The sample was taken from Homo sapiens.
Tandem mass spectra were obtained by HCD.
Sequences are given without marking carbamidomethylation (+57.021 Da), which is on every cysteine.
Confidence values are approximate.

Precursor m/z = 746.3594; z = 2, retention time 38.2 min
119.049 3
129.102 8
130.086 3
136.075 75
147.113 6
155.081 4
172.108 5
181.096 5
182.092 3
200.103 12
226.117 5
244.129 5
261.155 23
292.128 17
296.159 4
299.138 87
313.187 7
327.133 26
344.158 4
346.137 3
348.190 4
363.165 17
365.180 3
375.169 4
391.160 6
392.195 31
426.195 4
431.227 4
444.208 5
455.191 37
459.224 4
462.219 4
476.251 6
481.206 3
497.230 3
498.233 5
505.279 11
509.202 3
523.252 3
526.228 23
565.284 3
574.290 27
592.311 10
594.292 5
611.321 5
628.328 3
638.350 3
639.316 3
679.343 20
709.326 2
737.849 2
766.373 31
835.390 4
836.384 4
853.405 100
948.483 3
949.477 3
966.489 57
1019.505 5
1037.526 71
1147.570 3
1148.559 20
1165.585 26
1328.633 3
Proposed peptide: YYQALSSSSIMNK
ID confidence: 99%
Molecular formula: C65H102N16O22S
Mass error: -2.2 ppm
Protein's organism: Homo sapiens
Neutral mass: 1490.704 Da
Order not fixed by the main ion series: none
Annotated peaks:
  147.113 y1
  261.155 y2
  392.195 y3
  505.279 y4
  592.311 y5
  679.343 y6
  766.373 y7
  853.405 y8
  966.489 y9
  1037.526 y10
  1165.585 y11
  327.133 b2
  455.191 b3
  526.228 b4
  639.316 b5
  129.102 y1-H2O
  130.086 y1-NH3
  244.129 y2-NH3
  375.169 y3-NH3
  835.390 y8-H2O
  836.384 y8-NH3
  948.483 y9-H2O
  1147.570 y11-H2O
  1148.559 y11-NH3
  509.202 b4-NH3
  299.138 a2
  498.233 a4
  611.321 a5
  737.849 p-NH3²⁺
  172.108 internal-QA-CO
  200.103 internal-QA
  292.128 internal-YQ
  313.187 internal-QAL
  363.165 internal-YQA
  476.251 internal-YQAL
  136.075 immonium Y